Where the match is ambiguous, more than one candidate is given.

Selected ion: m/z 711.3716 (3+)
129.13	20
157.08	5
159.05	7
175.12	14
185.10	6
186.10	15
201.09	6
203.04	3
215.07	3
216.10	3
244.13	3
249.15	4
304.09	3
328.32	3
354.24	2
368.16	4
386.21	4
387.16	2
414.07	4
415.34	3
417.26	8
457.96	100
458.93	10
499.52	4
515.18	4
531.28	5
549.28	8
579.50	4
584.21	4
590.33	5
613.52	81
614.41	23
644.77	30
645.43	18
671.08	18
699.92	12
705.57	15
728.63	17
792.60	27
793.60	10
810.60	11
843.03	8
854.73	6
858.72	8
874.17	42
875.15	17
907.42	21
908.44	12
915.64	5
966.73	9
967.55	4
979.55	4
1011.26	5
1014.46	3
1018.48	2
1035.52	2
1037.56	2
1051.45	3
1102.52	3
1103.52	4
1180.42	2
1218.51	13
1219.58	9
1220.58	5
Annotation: y1 +R (175.12) | y2 +E (304.09) | y3 +I (417.26) | y5 +LD (645.43) | y7^2 +LR (457.96) | y10^2 +PVD (613.52) | y11^2 +D (671.08) | y12^2 +D (728.63) | y13^2 +K (792.60) | y14^2 +Y (874.17) | y16^2 +GK (966.73) | y16^3 (644.77) | b2 +AE (201.09) | b4 +GK (386.21) | b5 +Y (549.28) | b8 +KDD (907.42) | b10 +PV (1103.52) | b11 +D (1218.51) | b15^2 (858.72) | b17^2 +IE (979.55) | y1-H2O (157.08) | b4-H2O (368.16) | b5-H2O (531.28) | precursor-H2O^3 (705.57) | b8 isotope (908.44) | b11 isotope (1219.58)
Top hit: AEGKYKDDPVDLRLDIER
Match probability: 0.99
PTMs: none | Molecular formula: C92H150N26O32 | Calculated mass: 2131.0909 Da | Error: +0.9 ppm | Explained intensity: 68% | Bonds covered: 12 of 17 | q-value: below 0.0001 | Protein match: Thyroid hormone receptor-associated protein 3 (Thrap3, Q569Z6) | Protein positions: 703-720 | Precursor neutral mass: 2131.093 Da | Residues the ladder does not order: A1-E2, G3-K4, P9-V10, L12-R13, L14-D15

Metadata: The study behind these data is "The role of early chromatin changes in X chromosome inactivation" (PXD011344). Organism: Mus musculus. The proteins had been digested by trypsin. Acquisition: HCD on Orbitrap Fusion. The fragment scans are low resolution (about ±0.5 m/z).